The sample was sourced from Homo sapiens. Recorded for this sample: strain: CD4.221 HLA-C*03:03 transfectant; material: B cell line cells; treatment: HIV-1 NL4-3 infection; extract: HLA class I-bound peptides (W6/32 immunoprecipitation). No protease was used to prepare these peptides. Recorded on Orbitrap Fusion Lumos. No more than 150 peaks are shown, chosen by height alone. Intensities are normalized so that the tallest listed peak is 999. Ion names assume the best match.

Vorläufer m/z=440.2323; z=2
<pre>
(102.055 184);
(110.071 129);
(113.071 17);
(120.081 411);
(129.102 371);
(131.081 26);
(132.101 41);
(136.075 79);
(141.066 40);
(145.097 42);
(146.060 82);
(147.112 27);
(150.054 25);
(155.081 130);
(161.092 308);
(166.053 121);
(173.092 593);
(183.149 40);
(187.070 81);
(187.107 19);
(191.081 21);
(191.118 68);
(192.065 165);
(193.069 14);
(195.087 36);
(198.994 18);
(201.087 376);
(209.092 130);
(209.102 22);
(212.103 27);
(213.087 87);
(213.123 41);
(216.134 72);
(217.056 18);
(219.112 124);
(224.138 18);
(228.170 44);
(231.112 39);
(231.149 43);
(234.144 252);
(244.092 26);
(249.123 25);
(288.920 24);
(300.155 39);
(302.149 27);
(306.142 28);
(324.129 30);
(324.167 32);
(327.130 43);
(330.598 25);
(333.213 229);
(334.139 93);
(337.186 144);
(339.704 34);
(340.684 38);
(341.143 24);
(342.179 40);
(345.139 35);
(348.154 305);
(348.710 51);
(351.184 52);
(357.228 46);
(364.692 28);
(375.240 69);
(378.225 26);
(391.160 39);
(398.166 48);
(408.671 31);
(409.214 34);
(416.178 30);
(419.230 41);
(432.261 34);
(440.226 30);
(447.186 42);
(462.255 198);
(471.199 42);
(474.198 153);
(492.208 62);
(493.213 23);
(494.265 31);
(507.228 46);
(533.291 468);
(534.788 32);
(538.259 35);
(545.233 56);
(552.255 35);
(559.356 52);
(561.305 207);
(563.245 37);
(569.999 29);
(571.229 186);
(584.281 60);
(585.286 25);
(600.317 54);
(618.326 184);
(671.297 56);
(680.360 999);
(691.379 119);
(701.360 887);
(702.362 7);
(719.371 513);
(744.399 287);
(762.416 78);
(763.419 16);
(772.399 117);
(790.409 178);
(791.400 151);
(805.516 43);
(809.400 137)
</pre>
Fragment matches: {"161.092": "y2", "228.170": "b2", "375.240": "b3", "432.261": "b4", "561.305": "b5", "618.326": "b6", "719.371": "b7", "790.409": "b8", "357.228": "b3-H2O", "600.317": "b6-H2O", "701.360": "b7-H2O", "351.184": "b7-H2O++", "772.399": "b8-H2O", "691.379": "a7", "762.416": "a8", "244.092": "int. GEG", "334.139": "int. FGE", "345.139": "int. GEGT", "391.160": "int. FGEG", "102.055": "imm. E", "120.081": "imm. F", "702.362": "b7-H2O M+1", "763.419": "a8 M+1"}
Match: KVFGEGTAA (99%)
Formula: C39H62N10O13; Calculated monoisotopic mass: 878.4498 Da; Precursor mass error: +0.3 ppm; Explained intensity: 31%; Protein's organism: Homo sapiens; Observed mass: 878.450 Da; Order taken from the database: K1-V2